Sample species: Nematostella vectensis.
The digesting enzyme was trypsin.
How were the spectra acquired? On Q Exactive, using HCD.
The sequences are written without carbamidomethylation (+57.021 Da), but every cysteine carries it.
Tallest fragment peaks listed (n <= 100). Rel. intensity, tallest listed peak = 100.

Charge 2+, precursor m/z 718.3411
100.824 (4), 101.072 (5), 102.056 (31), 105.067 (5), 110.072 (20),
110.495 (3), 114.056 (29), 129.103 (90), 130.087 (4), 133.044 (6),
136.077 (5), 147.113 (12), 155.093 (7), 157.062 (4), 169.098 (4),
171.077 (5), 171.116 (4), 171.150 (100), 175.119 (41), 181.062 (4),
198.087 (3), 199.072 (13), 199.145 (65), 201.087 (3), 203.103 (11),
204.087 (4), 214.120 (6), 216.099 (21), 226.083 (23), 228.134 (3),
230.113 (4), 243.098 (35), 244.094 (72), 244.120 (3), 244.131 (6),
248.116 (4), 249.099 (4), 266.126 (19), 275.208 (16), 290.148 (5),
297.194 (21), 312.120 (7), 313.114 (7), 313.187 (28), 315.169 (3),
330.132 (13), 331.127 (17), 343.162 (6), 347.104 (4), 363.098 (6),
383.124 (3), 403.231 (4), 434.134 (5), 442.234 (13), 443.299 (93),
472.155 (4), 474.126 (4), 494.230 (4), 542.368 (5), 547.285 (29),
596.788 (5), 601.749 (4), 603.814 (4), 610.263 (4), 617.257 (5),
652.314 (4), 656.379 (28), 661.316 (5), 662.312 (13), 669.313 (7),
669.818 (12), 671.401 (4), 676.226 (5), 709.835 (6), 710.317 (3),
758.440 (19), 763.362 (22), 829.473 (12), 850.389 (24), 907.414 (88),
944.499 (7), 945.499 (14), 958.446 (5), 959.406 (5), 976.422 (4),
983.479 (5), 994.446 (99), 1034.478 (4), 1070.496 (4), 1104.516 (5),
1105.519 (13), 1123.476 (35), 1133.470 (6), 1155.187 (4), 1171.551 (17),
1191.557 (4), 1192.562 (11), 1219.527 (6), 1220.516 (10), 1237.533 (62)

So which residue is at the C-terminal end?
Arginine (R).

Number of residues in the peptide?
14 amino acid residues.

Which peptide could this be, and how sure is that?
1) VVNESGSTDSGLDR (firm)

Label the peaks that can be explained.
171.150 → a2
994.446 → y10
907.414 → y9
244.094 → internal NE
199.145 → b2
1237.533 → y12
175.119 → y1
102.056 → imm E
547.285 → y5
313.187 → b3
850.389 → y8
226.083 → internal NE-18
763.362 → y7
216.099 → internal NE-28
331.127 → internal NES
662.312 → y6
442.234 → b4
1220.516 → y12-17
313.114 → internal NES-18
1219.527 → y12-18
214.120 → internal VN
343.162 → internal VNE
290.148 → y2
959.406 → b10-17
610.263 → y12-18^2+
976.422 → b10
403.231 → y3

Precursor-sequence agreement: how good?
The computed m/z is 718.3366; the error is therefore +6.3 ppm.

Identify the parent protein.
Uncharacterized protein (NEMVEDRAFT_v1g248321, A7T095), residues 782 to 795 (shared; other genes: 1).